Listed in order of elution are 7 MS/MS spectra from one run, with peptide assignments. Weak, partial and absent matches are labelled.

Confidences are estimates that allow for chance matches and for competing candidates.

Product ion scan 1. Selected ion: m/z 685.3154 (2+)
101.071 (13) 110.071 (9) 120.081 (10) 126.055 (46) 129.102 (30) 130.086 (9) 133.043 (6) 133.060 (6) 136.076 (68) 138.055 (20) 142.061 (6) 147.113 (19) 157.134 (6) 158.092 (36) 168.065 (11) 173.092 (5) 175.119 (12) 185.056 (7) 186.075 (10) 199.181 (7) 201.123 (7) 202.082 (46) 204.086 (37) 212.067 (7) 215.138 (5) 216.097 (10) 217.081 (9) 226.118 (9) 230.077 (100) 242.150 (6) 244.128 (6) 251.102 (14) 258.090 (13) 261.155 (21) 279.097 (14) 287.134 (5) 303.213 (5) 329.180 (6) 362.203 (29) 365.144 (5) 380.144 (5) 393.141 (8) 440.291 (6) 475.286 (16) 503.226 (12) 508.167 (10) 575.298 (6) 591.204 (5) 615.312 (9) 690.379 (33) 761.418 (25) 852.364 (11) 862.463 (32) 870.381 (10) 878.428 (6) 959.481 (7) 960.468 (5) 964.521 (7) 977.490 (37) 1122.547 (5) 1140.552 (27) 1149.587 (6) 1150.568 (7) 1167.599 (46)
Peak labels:
m/z 101.071: imm. Q
m/z 129.102: y1-18
m/z 130.086: y1-17
m/z 136.076: imm. Y
m/z 147.113: y1
m/z 173.092: internal TA
m/z 202.082: a2
m/z 212.067: b2-18
m/z 215.138: internal LT
m/z 216.097: internal SQ
m/z 217.081: internal DT
m/z 230.077: b2
m/z 242.150: internal QL
m/z 244.128: y2-17
m/z 251.102: internal DY-28
m/z 261.155: y2
m/z 279.097: internal DY
m/z 287.134: internal ASQ
m/z 329.180: internal SQL
m/z 362.203: y3
m/z 365.144: a3
m/z 380.144: internal YDT
m/z 393.141: b3
m/z 475.286: y4
m/z 508.167: b4
m/z 591.204: b5-18
m/z 690.379: y6
m/z 761.418: y7
m/z 862.463: y8
m/z 959.481: y9-18
m/z 960.468: y9-17
m/z 977.490: y9
m/z 1122.547: y10-18
m/z 1140.552: y10
Possible peptides: {"(+57.02)-GDYDTASQLTNK": "low, 40%", "GD(+57.02)YDTASQLTNK": "very low, 30%"}
The site of the modification is ambiguous.

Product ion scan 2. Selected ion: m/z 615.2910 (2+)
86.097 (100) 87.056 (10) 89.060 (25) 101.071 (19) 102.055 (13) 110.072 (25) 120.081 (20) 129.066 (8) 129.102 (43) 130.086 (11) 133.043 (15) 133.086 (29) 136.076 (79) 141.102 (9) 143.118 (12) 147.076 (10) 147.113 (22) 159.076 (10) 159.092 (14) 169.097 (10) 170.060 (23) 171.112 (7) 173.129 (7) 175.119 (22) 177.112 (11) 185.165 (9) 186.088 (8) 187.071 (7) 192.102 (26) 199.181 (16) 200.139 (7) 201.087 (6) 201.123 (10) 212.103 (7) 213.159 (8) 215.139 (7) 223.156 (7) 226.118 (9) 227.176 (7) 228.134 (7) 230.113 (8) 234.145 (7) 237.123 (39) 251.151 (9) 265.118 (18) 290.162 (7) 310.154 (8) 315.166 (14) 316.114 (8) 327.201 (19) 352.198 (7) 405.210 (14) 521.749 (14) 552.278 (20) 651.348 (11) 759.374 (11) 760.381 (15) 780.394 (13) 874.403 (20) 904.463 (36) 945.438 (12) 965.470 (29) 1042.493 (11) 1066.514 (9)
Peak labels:
m/z 87.056: imm. N
m/z 101.071: imm. Q
m/z 102.055: imm. E
m/z 120.081: imm. F
m/z 129.102: y1-18
m/z 130.086: y1-17
m/z 136.076: imm. Y
m/z 147.113: y1
m/z 237.123: a2
m/z 265.118: b2
m/z 405.210: y4
m/z 552.278: y5
m/z 651.348: y6
m/z 780.394: y7
m/z 965.470: y9
m/z 1066.514: y10
Possible peptides: {"YTGQEVFSGNK": "high, 99%"}
Chemical formula: C54H80N14O19
Error: -4.0 ppm

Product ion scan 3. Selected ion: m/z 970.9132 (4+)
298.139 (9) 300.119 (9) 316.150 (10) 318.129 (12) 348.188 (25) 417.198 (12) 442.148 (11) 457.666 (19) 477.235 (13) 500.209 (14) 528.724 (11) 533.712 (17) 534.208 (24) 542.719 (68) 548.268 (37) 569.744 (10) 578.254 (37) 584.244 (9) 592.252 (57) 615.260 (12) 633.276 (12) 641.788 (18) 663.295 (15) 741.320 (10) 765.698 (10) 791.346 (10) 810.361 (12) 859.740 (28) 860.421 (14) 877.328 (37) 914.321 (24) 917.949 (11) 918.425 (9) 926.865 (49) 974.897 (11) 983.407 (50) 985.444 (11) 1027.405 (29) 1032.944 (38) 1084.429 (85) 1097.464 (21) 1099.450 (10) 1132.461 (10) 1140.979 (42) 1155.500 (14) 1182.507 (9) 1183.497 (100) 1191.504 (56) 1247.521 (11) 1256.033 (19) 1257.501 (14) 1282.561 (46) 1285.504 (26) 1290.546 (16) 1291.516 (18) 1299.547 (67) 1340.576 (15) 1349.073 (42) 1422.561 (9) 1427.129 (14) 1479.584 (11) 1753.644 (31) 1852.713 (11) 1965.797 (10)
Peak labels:
m/z 298.139: internal VSE-18
m/z 300.119: internal SET-18
m/z 316.150: internal VSE
m/z 318.129: internal SET
m/z 348.188: y3
m/z 417.198: internal VSET
m/z 442.148: b4
m/z 457.666: b8^2+
m/z 477.235: y4
m/z 533.712: b10-18^2+
m/z 534.208: b10-17^2+
m/z 542.719: b10^2+
m/z 548.268: y5
m/z 592.252: b11^2+
m/z 633.276: b12-17^2+
m/z 641.788: b12^2+
m/z 663.295: y6
m/z 741.320: b14-17^2+
m/z 791.346: b15-18^2+
m/z 810.361: y7
m/z 877.328: y15^2+
m/z 914.321: b8
m/z 926.865: y16^2+
m/z 974.897: y17-17^2+
m/z 983.407: y17^2+
m/z 1027.405: b9
m/z 1032.944: y18^2+
m/z 1084.429: b10
m/z 1097.464: y19^2+
m/z 1099.450: y9
m/z 1132.461: y20-17^2+
m/z 1140.979: y20^2+
m/z 1155.500: a11
m/z 1182.507: y21-18^2+
m/z 1183.497: b11
m/z 1191.504: y21^2+
m/z 1247.521: y22-17^2+
m/z 1256.033: y22^2+
m/z 1282.561: b12
m/z 1285.504: y11
m/z 1290.546: y23-18^2+
m/z 1299.547: y23^2+
m/z 1340.576: y24-17^2+
m/z 1349.073: y24^2+
m/z 1422.561: y12
m/z 1427.129: y26^2+
m/z 1479.584: y13
m/z 1753.644: y15
m/z 1852.713: y16
m/z 1965.797: y17
Possible peptides: {"SGC(+57.02)HPTNC(+57.02)LGVVSETSEVLVC(+57.02)NGHGEC(+57.02)EFDAENSK picked at isotope +1": "high, 99%"}
Chemical formula: C156H243N47O61S4

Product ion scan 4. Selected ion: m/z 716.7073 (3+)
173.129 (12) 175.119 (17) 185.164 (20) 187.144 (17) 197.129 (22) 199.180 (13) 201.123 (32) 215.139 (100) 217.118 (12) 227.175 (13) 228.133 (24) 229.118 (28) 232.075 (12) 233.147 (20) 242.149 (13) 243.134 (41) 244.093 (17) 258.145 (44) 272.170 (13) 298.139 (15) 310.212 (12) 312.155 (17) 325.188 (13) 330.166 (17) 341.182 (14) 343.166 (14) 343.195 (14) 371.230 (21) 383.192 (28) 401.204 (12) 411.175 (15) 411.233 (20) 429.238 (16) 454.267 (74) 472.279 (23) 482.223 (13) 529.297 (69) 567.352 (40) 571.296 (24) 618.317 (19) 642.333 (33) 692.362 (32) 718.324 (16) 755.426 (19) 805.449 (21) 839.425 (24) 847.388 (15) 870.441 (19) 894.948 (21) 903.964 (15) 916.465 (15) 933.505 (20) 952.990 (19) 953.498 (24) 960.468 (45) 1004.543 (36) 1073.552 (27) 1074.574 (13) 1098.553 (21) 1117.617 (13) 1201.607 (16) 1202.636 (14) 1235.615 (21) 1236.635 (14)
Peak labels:
m/z 175.119: y1
m/z 215.139: a2
m/z 243.134: b2
m/z 272.170: y2
m/z 312.155: internal DIT-18
m/z 330.166: internal DIT
m/z 571.296: y5
m/z 618.317: y11^2+
m/z 642.333: y6
m/z 755.426: y7
m/z 839.425: y15^2+
m/z 870.441: y8
m/z 894.948: y16-17^2+
m/z 952.990: y17^2+
m/z 953.498: y17^2+ isotope
m/z 1098.553: y10
m/z 1235.615: y11
Possible peptides: {"EIVQDITLHDLDIANANPR picked at isotope +1": "high, 98%"}
Chemical formula: C92H151N27O32

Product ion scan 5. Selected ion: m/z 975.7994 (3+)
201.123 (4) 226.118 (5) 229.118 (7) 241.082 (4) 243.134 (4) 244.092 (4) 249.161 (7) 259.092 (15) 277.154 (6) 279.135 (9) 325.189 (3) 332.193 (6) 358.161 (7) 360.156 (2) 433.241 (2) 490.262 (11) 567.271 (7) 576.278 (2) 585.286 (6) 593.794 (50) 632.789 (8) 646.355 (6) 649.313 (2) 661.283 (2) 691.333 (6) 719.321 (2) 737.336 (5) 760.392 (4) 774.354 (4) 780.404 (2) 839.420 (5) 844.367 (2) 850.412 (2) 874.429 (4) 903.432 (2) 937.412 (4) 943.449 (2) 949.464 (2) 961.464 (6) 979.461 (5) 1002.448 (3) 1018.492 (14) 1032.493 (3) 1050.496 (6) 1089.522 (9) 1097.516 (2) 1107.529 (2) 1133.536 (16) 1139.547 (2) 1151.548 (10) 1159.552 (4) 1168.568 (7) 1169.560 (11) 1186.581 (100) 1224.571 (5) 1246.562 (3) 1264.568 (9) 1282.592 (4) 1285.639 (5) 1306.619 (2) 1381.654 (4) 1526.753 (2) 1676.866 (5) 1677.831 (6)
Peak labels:
m/z 201.123: internal VE-28
m/z 226.118: internal PAG
m/z 229.118: internal VE
m/z 241.082: internal EE-18
m/z 243.134: internal EL
m/z 249.161: a2
m/z 259.092: internal EE
m/z 277.154: b2
m/z 325.189: internal VPAG
m/z 332.193: y3
m/z 358.161: internal VEE
m/z 360.156: internal MVE
m/z 433.241: y4
m/z 490.262: y5
m/z 585.286: y13-17^2+
m/z 593.794: y13^2+
m/z 646.355: y7
m/z 719.321: b6-18
m/z 737.336: b6
m/z 760.392: y8
m/z 850.412: b7
m/z 874.429: y9
m/z 943.449: y10-18
m/z 961.464: y10
m/z 979.461: b8
m/z 1018.492: y11
m/z 1032.493: b9-18
m/z 1050.496: b9
m/z 1089.522: y12
m/z 1133.536: b10-18
m/z 1151.548: b10
m/z 1168.568: y13-18
m/z 1169.560: y13-17
m/z 1186.581: y13
m/z 1264.568: b11-18
m/z 1282.592: b11
m/z 1285.639: y14
m/z 1381.654: b12
Possible peptides: {"YLTTEELEATMVEEVPAGSNNGVGTGQK picked at isotope +1": "high, 99%"}
Chemical formula: C123H198N32O48S

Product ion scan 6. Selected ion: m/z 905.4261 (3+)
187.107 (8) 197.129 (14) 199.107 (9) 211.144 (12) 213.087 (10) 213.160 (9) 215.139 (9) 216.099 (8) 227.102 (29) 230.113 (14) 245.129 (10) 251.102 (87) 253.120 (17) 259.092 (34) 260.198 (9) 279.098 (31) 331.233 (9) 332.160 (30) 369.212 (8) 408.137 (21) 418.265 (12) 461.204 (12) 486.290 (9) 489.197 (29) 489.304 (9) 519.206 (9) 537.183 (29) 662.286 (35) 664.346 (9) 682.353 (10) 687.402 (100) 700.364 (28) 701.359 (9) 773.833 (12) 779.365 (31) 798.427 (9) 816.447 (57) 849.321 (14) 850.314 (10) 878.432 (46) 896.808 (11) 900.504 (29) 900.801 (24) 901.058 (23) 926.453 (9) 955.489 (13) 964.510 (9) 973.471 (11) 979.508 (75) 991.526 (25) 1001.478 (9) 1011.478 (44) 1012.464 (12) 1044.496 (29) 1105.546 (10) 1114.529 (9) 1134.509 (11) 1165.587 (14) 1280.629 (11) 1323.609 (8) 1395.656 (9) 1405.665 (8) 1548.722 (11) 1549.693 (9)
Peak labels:
m/z 230.113: internal ASA
m/z 245.129: b2
m/z 260.198: y2
m/z 331.233: y3
m/z 332.160: b3
m/z 369.212: internal PISA
m/z 418.265: y4
m/z 461.204: internal APEY
m/z 489.304: y5
m/z 519.206: internal PEYE
m/z 682.353: b7-18
m/z 687.402: y7
m/z 700.364: b7
m/z 798.427: y8-18
m/z 816.447: y8
m/z 926.453: b9
m/z 979.508: y9
m/z 1134.509: y20-17^2+
m/z 1165.587: y10
m/z 1280.629: y11
Possible peptides: {"PFSPISAPEYETNDWYEPTASALK picked at isotope +1": "medium, 80%", "PFSPISAPEYETN(+0.98)DWYEPTASALK": "very low, 10%"}
The 1 Da shift has two readings: isotope or deamidation.

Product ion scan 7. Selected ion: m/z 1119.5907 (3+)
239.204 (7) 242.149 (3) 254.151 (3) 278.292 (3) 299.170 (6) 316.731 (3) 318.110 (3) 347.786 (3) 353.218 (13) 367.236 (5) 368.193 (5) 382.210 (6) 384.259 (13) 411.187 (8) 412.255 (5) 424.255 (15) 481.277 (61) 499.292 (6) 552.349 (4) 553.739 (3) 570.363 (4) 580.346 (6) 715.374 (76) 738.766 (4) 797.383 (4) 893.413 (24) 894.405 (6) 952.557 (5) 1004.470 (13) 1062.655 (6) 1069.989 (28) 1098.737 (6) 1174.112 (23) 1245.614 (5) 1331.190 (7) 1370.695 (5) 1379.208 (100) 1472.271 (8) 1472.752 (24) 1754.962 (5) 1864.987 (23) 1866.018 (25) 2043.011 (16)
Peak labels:
m/z 299.170: internal AAGV
m/z 384.259: a5
m/z 411.187: internal PPTD
m/z 412.255: b5
m/z 481.277: b6-18
m/z 499.292: b6
m/z 580.346: b7-18
m/z 715.374: y6
m/z 1004.470: y9
m/z 1174.112: y21^2+
m/z 1370.695: y25-17^2+
m/z 1379.208: y25^2+
m/z 1472.271: y27^2+
m/z 1472.752: b15-18
m/z 1864.987: y17
Possible peptides: {"LAAGVSVPPTDPTFHPPVLLLLDSSDPQVESR picked at isotope +2": "low, 60%"}

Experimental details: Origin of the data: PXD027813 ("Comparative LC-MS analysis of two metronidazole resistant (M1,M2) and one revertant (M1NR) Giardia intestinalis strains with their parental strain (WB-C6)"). Sample origin: Giardia lamblia ATCC 50803. Proteomic comparison of two UV-mutagenesis-derived, in vitro selected metronidazole-resistant Giardia intestinalis lines (M1, M2) and a spontaneous sensitive revertant (M1NR) with their parental line WB-C6, to find changes underlying metronidazole resistance. Four replicates per line were grown without metronidazole; M1 was also grown with 20 µM metronidazole. Sample conditions: material: trophozoite cells; medium: TYI-S-33; strain: WB-C6; genotype: parental, metronidazole sensitive. Protein cleavage by trypsin. Peptides were fragmented with HCD and the spectra were recorded on Q Exactive Plus.